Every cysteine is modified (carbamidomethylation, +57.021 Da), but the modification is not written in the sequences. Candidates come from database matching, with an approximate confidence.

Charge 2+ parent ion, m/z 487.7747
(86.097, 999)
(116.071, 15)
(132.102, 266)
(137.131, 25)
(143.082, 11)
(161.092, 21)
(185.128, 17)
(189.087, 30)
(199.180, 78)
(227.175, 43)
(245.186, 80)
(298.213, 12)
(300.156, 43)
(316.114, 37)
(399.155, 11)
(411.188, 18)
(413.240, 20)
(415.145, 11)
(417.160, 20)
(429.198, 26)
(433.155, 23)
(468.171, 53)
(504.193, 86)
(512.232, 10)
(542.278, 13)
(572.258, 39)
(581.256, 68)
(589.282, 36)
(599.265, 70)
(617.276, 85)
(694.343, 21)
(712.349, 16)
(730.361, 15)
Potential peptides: {"STEDAILIL": "almost certain, 99%"}
Mods: none
Elemental formula: C43H75N9O16
Monoisotopic mass: 973.5332 Da
Mass error: +1.7 ppm
Protein match: Dienelactone hydrolase domain-containing protein (SMACR_09573, A0A8S8Z9P7)
Protein's organism: Sordaria macrospora
Observed mass: 973.535 Da
Order not shown by the fragments: S1-T2, E3-D4
Fragment assignments:
132.102: y1+ +L
245.186: y2+ +I
189.087: b2+ +ST
433.155: b4+ +ED
504.193: b5+ +A
617.276: b6+ +I
730.361: b7+ +L
227.175: y2-H2O+
415.145: b4-H2O+
599.265: b6-H2O+
712.349: b7-H2O+
161.092: a2+
589.282: a6+
185.128: internal-AI
298.213: internal-AIL
300.156: internal-DAI
316.114: internal-EDA
413.240: internal-DAIL
417.160: internal-TEDA
429.198: internal-EDAI
86.097: immonium L/I

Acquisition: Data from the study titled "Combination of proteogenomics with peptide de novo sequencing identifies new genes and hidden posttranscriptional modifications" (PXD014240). Origin (species): Sordaria macrospora. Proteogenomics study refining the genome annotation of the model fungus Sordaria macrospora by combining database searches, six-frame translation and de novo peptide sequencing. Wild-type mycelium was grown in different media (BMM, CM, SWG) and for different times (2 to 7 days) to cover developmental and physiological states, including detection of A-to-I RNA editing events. Peptides were generated by digestion with trypsin.